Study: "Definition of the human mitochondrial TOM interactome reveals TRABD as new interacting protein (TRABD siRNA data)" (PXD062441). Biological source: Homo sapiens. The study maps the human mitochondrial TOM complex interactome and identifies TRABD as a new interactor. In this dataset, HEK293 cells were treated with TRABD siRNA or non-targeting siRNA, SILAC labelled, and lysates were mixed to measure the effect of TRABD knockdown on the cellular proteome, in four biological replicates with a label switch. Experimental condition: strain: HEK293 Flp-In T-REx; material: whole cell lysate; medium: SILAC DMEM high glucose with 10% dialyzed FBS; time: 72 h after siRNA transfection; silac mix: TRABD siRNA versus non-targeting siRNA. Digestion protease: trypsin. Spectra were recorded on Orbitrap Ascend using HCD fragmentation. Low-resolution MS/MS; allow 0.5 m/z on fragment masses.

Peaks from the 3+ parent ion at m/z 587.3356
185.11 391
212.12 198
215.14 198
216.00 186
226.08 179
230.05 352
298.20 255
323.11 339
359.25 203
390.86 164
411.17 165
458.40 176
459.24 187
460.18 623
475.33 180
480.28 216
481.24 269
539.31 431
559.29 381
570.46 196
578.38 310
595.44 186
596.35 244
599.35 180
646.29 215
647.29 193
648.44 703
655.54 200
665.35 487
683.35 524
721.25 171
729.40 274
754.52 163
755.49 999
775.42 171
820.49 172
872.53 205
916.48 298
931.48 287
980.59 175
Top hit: SPLLAGGSPPQPVVPAHK[Label:13C(6)15N(2)] [near certain]
Modifications: a heavy SILAC label on K18 | Elemental formula: C74[13C]6H130N20[15N]2O22 | Theoretical neutral mass: 1758.9872 Da | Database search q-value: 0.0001 | Protein match: Nucleoporin NUP35 (NUP35, Q8NFH5) | Position in protein: 66-83 | Precursor neutral mass: 1758.985 Da | Order not fixed by the main ion series: S1-P2, A5-G7, P10-Q11, P12-V13, P15-K18
Peak assignments: y4 = 460.18; y5 = 559.29; y7 = 755.49; y9 = 980.59; b2 = 185.11; b3 = 298.20; b4 = 411.17; b7 = 596.35; b8 = 683.35; b9++ = 390.86; b7-H2O = 578.38; b8-H2O = 665.35; b6 or y10++ = 539.31